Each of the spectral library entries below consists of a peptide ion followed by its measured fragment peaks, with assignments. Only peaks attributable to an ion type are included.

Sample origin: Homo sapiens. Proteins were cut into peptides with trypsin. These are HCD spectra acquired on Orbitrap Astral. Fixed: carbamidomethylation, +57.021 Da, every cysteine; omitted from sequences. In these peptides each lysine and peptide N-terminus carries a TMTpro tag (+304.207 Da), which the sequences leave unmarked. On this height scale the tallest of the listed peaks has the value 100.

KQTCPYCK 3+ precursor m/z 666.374
305.216 32 cleaved tag
369.260 55 b1^2
421.152 15 internal CPY
451.318 42 y1
483.818 37 b3^2
563.827 46 b4^2
611.355 42 y2
693.882 17 b6^2
694.385 29 b6^2 iso1
774.418 21 y3
865.574 20 b2
871.463 100 y4
1031.498 21 y5
Est. probability: 99%